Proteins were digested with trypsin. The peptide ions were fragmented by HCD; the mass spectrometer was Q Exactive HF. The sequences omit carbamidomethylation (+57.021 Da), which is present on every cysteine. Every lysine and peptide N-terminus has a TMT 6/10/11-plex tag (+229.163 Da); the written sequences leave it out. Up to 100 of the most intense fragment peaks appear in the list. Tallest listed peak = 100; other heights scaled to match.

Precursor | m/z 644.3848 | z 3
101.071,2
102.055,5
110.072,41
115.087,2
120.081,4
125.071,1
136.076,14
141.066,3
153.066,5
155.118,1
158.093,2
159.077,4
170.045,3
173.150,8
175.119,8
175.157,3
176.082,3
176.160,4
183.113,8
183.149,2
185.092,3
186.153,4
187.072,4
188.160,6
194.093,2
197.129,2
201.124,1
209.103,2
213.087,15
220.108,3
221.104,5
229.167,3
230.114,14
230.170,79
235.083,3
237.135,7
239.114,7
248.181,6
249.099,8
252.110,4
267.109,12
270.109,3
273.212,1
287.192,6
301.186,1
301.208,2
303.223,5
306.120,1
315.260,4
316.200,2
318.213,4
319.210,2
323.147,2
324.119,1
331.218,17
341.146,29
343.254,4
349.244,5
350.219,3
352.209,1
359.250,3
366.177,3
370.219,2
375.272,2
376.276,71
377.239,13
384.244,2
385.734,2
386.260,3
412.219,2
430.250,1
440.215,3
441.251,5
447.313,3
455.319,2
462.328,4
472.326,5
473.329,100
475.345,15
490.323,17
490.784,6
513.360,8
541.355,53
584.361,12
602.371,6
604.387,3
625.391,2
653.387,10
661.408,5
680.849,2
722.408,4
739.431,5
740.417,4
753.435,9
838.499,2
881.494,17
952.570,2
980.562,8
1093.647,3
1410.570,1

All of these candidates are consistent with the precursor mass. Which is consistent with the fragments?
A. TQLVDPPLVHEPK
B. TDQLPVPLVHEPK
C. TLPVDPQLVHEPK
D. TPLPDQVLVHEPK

D: TPLPDQVLVHEPK. How many b and y ions match? 9 for A, 9 for B, 10 for C and 12 for D.

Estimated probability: 99%
Ion assignments: immonium Q = 101.071, immonium E = 102.055, immonium H = 110.072, internal PD-CO = 185.092, internal PD = 213.087, tag ion = 230.170, internal VH = 237.135, internal HE-CO = 239.114, internal HE-H2O = 249.099, internal HE = 267.109, a(1) = 303.223, b(1) = 331.218, internal PDQ = 341.146, internal LVH = 350.219, y(1)-NH3 = 359.250, internal VHE = 366.177, y(4)++ = 370.219, y(1) = 376.276, internal PDQV = 440.215, y(2)-H2O = 455.319, y(2) = 473.329, a(3) = 513.360, b(3) = 541.355, y(3)-H2O = 584.361, y(3) = 602.371, y(4)-NH3 = 722.408, y(4) = 739.431, b(5) = 753.435, y(5) = 838.499, b(6) = 881.494, a(7) = 952.570, b(7) = 980.562, b(8) = 1093.647